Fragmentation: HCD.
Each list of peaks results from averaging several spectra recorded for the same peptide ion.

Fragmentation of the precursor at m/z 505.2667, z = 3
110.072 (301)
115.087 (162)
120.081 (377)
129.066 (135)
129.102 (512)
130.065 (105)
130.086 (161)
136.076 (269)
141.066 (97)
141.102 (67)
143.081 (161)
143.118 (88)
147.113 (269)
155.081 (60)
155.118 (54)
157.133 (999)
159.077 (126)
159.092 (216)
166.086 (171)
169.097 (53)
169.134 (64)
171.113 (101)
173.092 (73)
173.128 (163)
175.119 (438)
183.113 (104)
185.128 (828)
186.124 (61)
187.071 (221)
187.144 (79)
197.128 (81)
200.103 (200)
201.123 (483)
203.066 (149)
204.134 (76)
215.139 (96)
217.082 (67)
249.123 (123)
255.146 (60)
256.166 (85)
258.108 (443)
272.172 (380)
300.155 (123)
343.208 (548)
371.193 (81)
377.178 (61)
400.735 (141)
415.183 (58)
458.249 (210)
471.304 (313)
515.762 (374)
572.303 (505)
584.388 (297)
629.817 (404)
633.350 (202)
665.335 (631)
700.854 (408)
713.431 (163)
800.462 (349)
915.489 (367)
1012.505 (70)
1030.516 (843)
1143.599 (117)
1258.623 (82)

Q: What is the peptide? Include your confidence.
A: IAADIDDSELKAPR, 0.99

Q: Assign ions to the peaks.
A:
  157.133 a2
  1030.516 y9
  185.128 b2
  665.335 y12 2+
  343.208 y3
  572.303 y10 2+
  258.108 internal-AAD
  175.119 y1
  700.854 y13 2+
  629.817 y11 2+
  272.172 y2
  515.762 y9 2+
  915.489 y8
  800.462 y7
  471.304 y4
  584.388 y5
  187.071 internal-AD
  458.249 y8 2+
  713.431 y6
  115.087 internal-AA-CO
  143.081 internal-AA
  203.066 internal-DS
  400.735 y7 2+
  159.077 internal-AD-CO
  300.155 internal-ADI
  1143.599 y10
  256.166 b3
  1258.623 y11
  371.193 b4
  1012.505 y9-H2O
  141.102 internal-AP-CO
  217.082 internal-SE
  255.146 y2-NH3
  415.183 internal-ADID
  169.097 internal-AP

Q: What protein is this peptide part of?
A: Uncharacterized protein YhiI (yhiI, P37626), residues 205 to 218.

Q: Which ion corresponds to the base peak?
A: m/z 157.133 is due to a2, that is, the first 2 residues (IA), charge 1+, minus CO.

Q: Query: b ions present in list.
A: b2, b3 and b4.